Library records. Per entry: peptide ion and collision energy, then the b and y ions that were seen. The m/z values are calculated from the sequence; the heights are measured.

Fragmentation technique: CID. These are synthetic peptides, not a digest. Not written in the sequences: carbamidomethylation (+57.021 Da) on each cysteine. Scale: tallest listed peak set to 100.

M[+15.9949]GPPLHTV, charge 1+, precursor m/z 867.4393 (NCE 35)
356.19 : 15 y3
512.25 : 31 b5
566.33 : 8 y5
649.31 : 84 b6
663.38 : 100 y6
720.40 : 7 y7
750.36 : 56 b7

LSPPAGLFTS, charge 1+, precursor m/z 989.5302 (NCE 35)
636.37 : 7 b7
692.36 : 1 y7
783.44 : 10 b8
789.41 : 100 y8
884.49 : 17 b9

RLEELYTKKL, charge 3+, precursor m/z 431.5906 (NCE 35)
132.10 : 3 y1
245.17 : 5 y4^2
260.20 : 11 y2
264.64 : 2 b4^2
270.19 : 4 b2
321.18 : 1 b5^2
326.71 : 19 y5^2
383.25 : 87 y6^2
388.29 : 12 y3
399.24 : 20 b3
402.72 : 3 b6^2
447.77 : 5 y7^2
453.24 : 4 b7^2
489.34 : 46 y4
528.28 : 100 b4
568.83 : 2 y9^2
581.33 : 28 b9^2
641.36 : 57 b5
652.40 : 40 y5
765.49 : 2 y6
804.43 : 6 b6
905.47 : 3 b7
1033.57 : 4 b8

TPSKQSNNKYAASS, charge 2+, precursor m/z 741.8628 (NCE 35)
414.23 : 6 b4
498.22 : 5 y5
542.29 : 6 b5
574.79 : 7 b10^2
599.30 : 4 y11^2
610.31 : 38 b11^2
626.31 : 9 y6
629.33 : 2 b6
642.81 : 13 y12^2
645.83 : 100 b12^2
689.34 : 57 b13^2
691.34 : 8 y13^2
854.40 : 4 y8
857.41 : 10 b8
941.43 : 15 y9
985.51 : 14 b9
1069.49 : 3 y10
1148.57 : 4 b10
1219.61 : 3 b11
1284.62 : 2 y12

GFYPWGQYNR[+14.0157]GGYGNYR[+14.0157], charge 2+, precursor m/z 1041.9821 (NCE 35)
352.20 : 3 y2
368.16 : 4 b3
465.21 : 3 b4
466.24 : 4 y3
485.75 : 3 y8^2
523.26 : 13 y4
542.77 : 3 y9^2
624.30 : 4 y10^2
651.29 : 4 b5
670.81 : 2 b11^2
686.33 : 9 y5
688.33 : 3 y11^2
699.32 : 5 b12^2
708.31 : 9 b6
716.84 : 10 y12^2
743.35 : 20 y6
800.37 : 100 y7
809.88 : 6 y13^2
836.37 : 5 b7
858.41 : 51 y14^2
866.39 : 1 b15^2
939.94 : 32 y15^2
947.92 : 8 b16^2
970.49 : 8 y8
999.44 : 9 b8
1013.47 : 59 y16^2
1084.53 : 4 y9
1113.48 : 2 b9
1247.59 : 1 y10
1283.60 : 26 b10
1340.62 : 15 b11
1375.65 : 3 y11
1397.64 : 7 b12
1432.67 : 1 y12
1560.70 : 10 b13
1617.72 : 7 b14
1618.75 : 5 y13
1715.80 : 7 y14
1731.77 : 7 b15
1878.87 : 1 y15
1894.83 : 30 b16

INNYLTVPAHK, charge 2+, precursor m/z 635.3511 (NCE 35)
228.13 : 7 b2
284.17 : 3 y2
342.18 : 8 b3
355.21 : 1 y3
452.26 : 100 y4
505.24 : 21 b4
521.79 : 15 y9^2
551.33 : 20 y5
562.30 : 1 b10^2
578.81 : 18 y10^2
618.32 : 22 b5
652.38 : 46 y6
719.37 : 3 b6
765.46 : 62 y7
818.44 : 12 b7
928.53 : 18 y8
1042.57 : 19 y9
1123.59 : 8 b10

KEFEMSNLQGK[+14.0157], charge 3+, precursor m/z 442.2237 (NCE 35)
161.13 : 3 y1
173.61 : 11 y3^2
203.11 : 4 b3^2
218.15 : 37 y2
230.15 : 16 y4^2
258.14 : 7 b2
267.63 : 4 b4^2
287.17 : 26 y5^2
330.69 : 33 y6^2
333.15 : 29 b5^2
346.21 : 100 y3
376.67 : 66 b6^2
396.21 : 30 y7^2
405.21 : 18 b3
433.69 : 75 b7^2
459.29 : 68 y4
460.73 : 16 y8^2
490.23 : 93 b8^2
534.26 : 82 b4
554.26 : 59 b9^2
573.34 : 53 y5
582.77 : 11 b10^2
598.78 : 7 y10^2
660.37 : 32 y6
665.30 : 45 b5
752.33 : 13 b6
791.41 : 1 y7
866.37 : 15 b7
979.46 : 2 b8

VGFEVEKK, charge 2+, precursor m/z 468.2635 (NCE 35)
147.11 : 8 y1
157.10 : 5 b2
275.21 : 47 y2
304.17 : 6 b3
390.22 : 73 y6^2
404.25 : 10 y3
418.73 : 100 y7^2
433.21 : 15 b4
503.32 : 29 y4
532.28 : 6 b5
632.36 : 33 y5
661.32 : 29 b6
779.43 : 26 y6
789.41 : 6 b7
836.45 : 37 y7

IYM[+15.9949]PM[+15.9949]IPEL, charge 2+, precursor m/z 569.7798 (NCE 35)
261.14 : 3 y2
358.20 : 88 y3
424.19 : 16 b3
471.28 : 6 y4
668.28 : 4 b5
715.37 : 28 y6
781.36 : 100 b6
878.42 : 3 b7
1007.46 : 11 b8